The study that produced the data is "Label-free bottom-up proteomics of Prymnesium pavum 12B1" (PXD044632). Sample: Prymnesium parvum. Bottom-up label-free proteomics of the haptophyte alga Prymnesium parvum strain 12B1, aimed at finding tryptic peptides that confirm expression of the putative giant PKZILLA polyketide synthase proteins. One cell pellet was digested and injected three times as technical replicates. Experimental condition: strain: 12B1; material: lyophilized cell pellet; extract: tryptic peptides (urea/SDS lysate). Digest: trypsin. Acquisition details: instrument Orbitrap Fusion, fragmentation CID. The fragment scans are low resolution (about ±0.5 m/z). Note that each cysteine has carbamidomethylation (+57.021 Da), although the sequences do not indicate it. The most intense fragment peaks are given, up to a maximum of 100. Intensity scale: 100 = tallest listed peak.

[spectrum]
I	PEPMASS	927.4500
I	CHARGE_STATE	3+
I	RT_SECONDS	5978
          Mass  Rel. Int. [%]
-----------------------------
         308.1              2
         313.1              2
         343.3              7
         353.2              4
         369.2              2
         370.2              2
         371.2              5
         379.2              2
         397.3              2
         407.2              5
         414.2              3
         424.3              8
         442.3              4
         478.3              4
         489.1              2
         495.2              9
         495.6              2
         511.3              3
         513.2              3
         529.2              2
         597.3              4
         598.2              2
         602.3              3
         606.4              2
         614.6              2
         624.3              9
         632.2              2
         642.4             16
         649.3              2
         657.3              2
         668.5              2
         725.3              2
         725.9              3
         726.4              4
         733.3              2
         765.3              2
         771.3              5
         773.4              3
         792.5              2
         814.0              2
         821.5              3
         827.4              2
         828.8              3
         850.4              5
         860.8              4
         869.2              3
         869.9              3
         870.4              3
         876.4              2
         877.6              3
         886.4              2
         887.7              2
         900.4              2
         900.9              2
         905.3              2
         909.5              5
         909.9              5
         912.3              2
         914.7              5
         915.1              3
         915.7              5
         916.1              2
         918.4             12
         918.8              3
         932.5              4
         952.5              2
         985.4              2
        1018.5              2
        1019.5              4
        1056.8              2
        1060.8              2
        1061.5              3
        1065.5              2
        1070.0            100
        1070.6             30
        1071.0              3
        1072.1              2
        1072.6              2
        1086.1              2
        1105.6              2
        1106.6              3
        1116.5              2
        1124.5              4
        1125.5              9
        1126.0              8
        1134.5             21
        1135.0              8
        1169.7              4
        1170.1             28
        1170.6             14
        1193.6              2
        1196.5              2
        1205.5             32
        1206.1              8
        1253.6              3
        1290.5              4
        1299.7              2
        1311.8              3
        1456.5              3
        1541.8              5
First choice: SLGLAAEPNVGDN(deam)GVHASASPFEALAER [0.85]
Molecular formula: C119H186N34O43
Theoretical neutral mass: 2779.3413 Da
Error: -4.7 ppm
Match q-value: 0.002
Organism: Prymnesium parvum
Fragment matches: y8 (932.5), y9 (1019.5), y15 (1541.8), y18^2 (915.1), y21^2 (1070.0), y22^2 (1134.5), y23^2 (1170.1), y24^2 (1205.5), b4 (371.2), b5 (442.3), b6 (513.2), b7 (642.4), b10 (952.5), b12 (1124.5), y22-H2O^2 (1125.5), b4-H2O (353.2), b5-H2O (424.3), b6-H2O (495.2), b7-H2O (624.3), b12-H2O (1106.6)